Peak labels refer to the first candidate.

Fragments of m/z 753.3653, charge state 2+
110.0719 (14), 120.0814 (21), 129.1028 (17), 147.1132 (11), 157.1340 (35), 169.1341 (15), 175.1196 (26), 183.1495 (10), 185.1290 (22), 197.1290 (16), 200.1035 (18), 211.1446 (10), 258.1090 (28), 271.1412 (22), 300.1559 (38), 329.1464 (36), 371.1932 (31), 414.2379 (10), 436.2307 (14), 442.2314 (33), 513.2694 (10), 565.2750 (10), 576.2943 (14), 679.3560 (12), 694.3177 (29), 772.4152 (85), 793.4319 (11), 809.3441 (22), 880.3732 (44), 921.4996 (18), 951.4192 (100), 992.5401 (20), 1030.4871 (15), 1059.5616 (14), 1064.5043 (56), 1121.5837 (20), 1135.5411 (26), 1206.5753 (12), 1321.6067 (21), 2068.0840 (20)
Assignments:
175.1196	y1
436.2307	y4
565.2750	y5
694.3177	y6
809.3441	y7
951.4192	y9
1064.5043	y10
1135.5411	y11
1206.5753	y12
1321.6067	y13
185.1290	b2
300.1559	b3
371.1932	b4
442.2314	b5
157.1340	a2
414.2379	a5
258.1090	int. DAA
120.0814	immonium F
Top hit: AIDAAIAADEEGFGR (confidence 99%)
Mods: none
Formula: C64H100N18O24
From protein: DUF2252 domain-containing protein (SRIMR7_30725, A0ABY3Z9F6)
Taxon: Streptomyces rimosus

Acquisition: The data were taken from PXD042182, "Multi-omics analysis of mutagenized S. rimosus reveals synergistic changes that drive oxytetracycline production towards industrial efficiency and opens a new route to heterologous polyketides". Sample source (organism): Streptomyces rimosus subsp. rimosus. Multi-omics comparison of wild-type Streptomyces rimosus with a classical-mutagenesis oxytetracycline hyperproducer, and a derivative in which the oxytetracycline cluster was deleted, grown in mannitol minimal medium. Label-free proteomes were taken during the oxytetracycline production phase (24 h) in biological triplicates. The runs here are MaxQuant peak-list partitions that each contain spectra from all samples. Sample conditions: material: cells. Proteins were cut into peptides with trypsin. Instrument for these spectra: Q Exactive HF. Processing: isotope clusters collapsed and converted to charge 1; other peaks left as measured.